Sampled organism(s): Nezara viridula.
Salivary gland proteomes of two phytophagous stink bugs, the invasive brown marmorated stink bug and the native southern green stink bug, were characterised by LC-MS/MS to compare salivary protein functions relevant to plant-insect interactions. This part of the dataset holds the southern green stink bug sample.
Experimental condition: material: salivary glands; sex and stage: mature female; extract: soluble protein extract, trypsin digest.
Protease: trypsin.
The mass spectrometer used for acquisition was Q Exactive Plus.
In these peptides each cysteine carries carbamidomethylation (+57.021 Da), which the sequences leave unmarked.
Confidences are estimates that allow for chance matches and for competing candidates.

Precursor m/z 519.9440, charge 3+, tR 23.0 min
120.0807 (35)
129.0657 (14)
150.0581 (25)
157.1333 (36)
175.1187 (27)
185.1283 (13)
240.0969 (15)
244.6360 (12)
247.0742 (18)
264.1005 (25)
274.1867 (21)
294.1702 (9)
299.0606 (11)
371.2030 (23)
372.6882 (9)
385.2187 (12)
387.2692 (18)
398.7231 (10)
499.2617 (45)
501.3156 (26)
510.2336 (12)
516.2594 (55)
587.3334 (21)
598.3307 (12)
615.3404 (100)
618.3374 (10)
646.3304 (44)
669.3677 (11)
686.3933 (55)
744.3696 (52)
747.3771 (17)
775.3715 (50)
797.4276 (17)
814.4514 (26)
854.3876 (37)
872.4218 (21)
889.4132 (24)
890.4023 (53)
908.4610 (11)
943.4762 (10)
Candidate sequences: {"VREMVEQANNLVR": "99%"}
Molecular formula: C64H112N22O21S; Calculated monoisotopic mass: 1556.8093 Da; Mass error: +0.6 ppm; Explained intensity: 38%; Backbone bonds with an ion: 8 of 12; Protein match: Neuropeptide (NEZAVI_LOCUS15768, A0A9P0MZJ6); Protein positions: 243-255; Protein's organism: Nezara viridula
Fragment annotation: 516.26 b4, 686.39 y6, 744.37 b6, 120.08 b2-NH3++, 175.12 y1, 814.45 y7, 501.32 y4, 872.42 b7, 274.19 y2, 387.27 y3, 797.43 y7-NH3, 385.22 b3, 598.33 y5-NH3, 669.37 y6-NH3, 372.69 b6++
Probably co-isolated: RVDQFENM, 2+, precursor 519.74. Ions: 150.06 y1, 264.10 y2, 371.20 b3, 499.26 b4, 646.33 b5, 775.37 b6, 889.41 b7